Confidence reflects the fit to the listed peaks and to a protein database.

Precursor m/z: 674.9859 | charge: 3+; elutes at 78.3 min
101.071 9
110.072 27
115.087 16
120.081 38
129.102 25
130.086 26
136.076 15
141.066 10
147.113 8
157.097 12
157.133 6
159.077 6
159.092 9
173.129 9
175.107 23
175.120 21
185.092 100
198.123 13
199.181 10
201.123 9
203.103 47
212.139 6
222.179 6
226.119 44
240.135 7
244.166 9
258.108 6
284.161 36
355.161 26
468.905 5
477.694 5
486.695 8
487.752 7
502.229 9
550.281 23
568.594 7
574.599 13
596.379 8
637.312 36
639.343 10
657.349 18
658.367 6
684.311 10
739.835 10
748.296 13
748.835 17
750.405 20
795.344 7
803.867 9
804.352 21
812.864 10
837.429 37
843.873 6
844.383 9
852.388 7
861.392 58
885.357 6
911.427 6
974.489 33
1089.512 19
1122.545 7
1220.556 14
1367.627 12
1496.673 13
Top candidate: TTVPQEFMDHSISPFMR, confident, 99%
Modifications: none
Formula: C89H135N23O27S2
Theoretical neutral mass: 2021.9339 Da
Intensity explained: 74%
Precursor neutral mass: 2021.936 Da
Annotation: 101.071 [imm. Q]; 110.072 [imm. H]; 120.081 [imm. F]; 173.129 [int. TV-CO]; 175.107 [a2]; 175.120 [y1]; 185.092 [b2-H2O]; 198.123 [int. PQ-CO]; 201.123 [int. TV]; 203.103 [b2]; 226.119 [int. PQ]; 258.108 [int. QE]; 284.161 [b3-H2O]; 355.161 [int. PQE]; 487.752 [y8++]; 502.229 [int. PQEF]; 550.281 [y4]; 574.599 [y14+++]; 637.312 [y5]; 684.311 [y11++]; 739.835 [y12-H2O++]; 748.296 [int. PQEFMD]; 748.835 [y12++]; 750.405 [y6]; 803.867 [y13-H2O++]; 804.352 [y13-NH3++]; 812.864 [y13++]; 837.429 [y7]; 852.388 [y14-H2O++]; 861.392 [y14++]; 974.489 [y8]; 1089.512 [y9]; 1220.556 [y10]; 1367.627 [y11]; 1496.673 [y12]

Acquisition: Species: Homo sapiens. Experimental condition: material: liver tissue; method: LC-MS/MS, Q Exactive HF. How were the ions fragmented? By HCD.